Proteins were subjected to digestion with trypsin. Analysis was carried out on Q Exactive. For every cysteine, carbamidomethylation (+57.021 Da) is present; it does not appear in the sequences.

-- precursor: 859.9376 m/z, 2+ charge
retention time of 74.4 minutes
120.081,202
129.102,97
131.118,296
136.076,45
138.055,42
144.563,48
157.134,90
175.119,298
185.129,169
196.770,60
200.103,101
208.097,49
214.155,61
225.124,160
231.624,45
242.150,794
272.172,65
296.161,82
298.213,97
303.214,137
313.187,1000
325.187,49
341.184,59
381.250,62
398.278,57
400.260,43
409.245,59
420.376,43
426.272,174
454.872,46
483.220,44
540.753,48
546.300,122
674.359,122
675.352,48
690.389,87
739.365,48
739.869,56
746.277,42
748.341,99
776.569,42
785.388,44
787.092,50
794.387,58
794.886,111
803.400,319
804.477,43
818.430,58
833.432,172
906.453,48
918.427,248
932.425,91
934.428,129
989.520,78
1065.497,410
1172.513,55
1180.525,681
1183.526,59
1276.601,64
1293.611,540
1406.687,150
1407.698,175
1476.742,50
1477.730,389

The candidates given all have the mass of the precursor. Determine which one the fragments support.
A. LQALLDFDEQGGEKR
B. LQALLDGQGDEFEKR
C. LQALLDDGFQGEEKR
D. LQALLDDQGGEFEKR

Answer A: LQALLDFDEQGGEKR. b and y ions matched: 15 for A, 12 for B, 12 for C and 12 for D.

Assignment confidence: firm
Peak assignments: 120.081: Imm-F; 157.134: AL-CO internal; 175.119: y1+; 185.129: AL internal; 200.103: QA internal; 214.155: a2+; 225.124: b2-NH3+; 242.150: b2+; 296.161: b3-NH3+; 298.213: ALL internal; 303.214: y2+; 313.187: b3+; 398.278: a4+; 409.245: b4-NH3+; 426.272: b4+; 546.300: y5+; 674.359: y6+; 739.365: y13++; 739.869: y13++ iso1; 785.388: y7-H2O+; 794.387: y14-H2O++; 794.886: y14-NH3++; 803.400: y7+; 918.427: y8+; 1065.497: y9+; 1180.525: y10+; 1293.611: y11+; 1406.687: y12+; 1407.698: y12+ iso1; 1477.730: y13+